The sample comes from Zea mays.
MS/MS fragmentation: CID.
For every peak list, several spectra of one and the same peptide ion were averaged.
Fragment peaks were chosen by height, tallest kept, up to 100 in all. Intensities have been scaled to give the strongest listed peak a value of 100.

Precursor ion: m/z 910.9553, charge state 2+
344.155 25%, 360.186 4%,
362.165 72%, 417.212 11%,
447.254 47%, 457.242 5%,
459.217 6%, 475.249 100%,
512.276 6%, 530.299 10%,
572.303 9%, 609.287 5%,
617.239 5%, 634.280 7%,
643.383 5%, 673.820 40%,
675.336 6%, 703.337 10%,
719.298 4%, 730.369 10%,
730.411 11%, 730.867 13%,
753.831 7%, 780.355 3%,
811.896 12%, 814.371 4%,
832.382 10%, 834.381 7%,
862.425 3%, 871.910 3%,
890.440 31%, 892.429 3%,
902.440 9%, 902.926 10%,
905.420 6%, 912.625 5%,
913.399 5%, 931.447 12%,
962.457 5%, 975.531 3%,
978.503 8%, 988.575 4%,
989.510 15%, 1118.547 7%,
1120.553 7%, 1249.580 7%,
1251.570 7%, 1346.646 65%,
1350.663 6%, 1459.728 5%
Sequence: PTYLPMEVC(cam)SILGGQR (0.99)
Calculated monoisotopic mass: 1819.8961 Da
Matched intensity: 83%
Order not shown by the fragments: G14-R16
What each peak is: 360.19 is y(3), 417.21 is y(4), 530.30 is y(5), 643.38 is y(6), 730.41 is y(7), 890.44 is y(8), 989.51 is y(9), 1118.55 is y(10), 1249.58 is y(11), 1346.65 is y(12), 673.82 is y(12)++, 1459.73 is y(13), 730.37 is y(13)++, 811.90 is y(14)++, 862.43 is y(15)++, 362.17 is b(3), 475.25 is b(4), 572.30 is b(5), 703.34 is b(6), 832.38 is b(7), 931.45 is b(8), 344.16 is b(3)-H2O, 457.24 is b(4)-H2O, 814.37 is b(7)-H2O, 447.25 is a(4), 675.34 is a(6), 902.44 is parent-NH3++, 617.24 is int PMEVC(cam), 730.87 is y(13)++ isotope